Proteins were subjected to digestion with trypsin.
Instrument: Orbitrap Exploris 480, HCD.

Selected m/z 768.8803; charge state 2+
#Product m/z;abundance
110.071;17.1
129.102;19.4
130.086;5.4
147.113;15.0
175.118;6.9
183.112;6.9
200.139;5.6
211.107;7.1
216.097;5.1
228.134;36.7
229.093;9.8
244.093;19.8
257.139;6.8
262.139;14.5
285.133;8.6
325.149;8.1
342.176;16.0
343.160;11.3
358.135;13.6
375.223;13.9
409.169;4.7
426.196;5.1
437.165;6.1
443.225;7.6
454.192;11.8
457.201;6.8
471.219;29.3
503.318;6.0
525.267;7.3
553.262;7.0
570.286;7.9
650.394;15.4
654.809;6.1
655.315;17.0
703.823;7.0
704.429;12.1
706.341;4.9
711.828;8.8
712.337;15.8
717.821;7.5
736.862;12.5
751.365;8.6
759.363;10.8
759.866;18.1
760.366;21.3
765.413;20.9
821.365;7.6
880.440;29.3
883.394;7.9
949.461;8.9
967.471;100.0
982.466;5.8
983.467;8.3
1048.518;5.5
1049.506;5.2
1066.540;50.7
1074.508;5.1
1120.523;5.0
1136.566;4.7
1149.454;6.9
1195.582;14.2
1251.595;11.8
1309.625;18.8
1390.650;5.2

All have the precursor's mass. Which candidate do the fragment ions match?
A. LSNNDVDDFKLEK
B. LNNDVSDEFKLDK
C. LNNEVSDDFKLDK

Candidate C: LNNEVSDDFKLDK.

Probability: 0.99
Annotation:
- 129.102: y1-18
- 130.086: y1-17
- 147.113: y1
- 200.139: a2
- 211.107: b2-17
- 216.097: NE-28 internal
- 228.134: b2
- 229.093: NN internal
- 244.093: NE internal
- 262.139: y2
- 325.149: b3-17
- 342.176: b3
- 343.160: NEV internal
- 358.135: NNE internal
- 375.223: y3
- 443.225: a4
- 454.192: b4-17
- 457.201: NNEV internal
- 471.219: b4
- 503.318: y4
- 553.262: b5-17
- 570.286: b5
- 655.315: y11^2+
- 703.823: y12-17^2+
- 712.337: y12^2+
- 760.366: parent-17^2+
- 765.413: y6
- 880.440: y7
- 949.461: y8-18
- 967.471: y8
- 1049.506: y9-17
- 1066.540: y9
- 1195.582: y10
- 1309.625: y11
- 1390.650: b12